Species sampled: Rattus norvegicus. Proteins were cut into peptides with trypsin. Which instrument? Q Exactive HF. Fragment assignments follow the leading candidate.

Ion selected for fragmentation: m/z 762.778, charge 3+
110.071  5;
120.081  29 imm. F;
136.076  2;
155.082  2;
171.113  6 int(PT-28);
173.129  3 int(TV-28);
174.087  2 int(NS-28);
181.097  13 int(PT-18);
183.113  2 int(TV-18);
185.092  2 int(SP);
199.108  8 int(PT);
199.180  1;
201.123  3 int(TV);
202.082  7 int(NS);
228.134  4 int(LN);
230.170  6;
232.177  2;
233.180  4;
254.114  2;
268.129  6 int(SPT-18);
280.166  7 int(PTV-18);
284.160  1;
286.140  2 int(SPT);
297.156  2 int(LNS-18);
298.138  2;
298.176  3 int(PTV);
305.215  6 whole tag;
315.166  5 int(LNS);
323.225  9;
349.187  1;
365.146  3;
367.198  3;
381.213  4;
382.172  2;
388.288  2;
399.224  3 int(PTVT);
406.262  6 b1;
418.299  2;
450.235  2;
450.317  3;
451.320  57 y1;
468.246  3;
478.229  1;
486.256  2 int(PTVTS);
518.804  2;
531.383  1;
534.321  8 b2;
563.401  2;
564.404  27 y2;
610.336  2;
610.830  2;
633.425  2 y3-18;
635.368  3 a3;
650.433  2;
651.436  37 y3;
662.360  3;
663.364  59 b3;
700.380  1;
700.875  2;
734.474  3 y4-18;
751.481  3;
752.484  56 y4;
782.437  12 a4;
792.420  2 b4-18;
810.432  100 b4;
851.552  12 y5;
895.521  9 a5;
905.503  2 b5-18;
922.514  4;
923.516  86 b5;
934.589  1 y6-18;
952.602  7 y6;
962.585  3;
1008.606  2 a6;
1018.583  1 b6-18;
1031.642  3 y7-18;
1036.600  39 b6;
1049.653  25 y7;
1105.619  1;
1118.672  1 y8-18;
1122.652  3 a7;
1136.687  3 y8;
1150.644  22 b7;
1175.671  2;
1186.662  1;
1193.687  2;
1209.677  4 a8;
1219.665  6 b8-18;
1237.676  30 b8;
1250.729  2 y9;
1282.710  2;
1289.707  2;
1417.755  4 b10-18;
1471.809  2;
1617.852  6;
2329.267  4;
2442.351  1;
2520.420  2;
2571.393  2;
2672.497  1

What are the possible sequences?
* [+304.2071]-TQEFILNSPTVTSIK[+304.2071] | 0.99

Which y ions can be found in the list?
y1, y2, y3, y4, y5, y6, y7, y8 and y9.

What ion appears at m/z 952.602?
m/z 952.602 is y6: the last 6 residues (TVTSIK), charge 1+.

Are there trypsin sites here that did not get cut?
No site was missed.

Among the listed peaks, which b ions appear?
b1, b2, b3, b4, b5, b6, b7 and b8.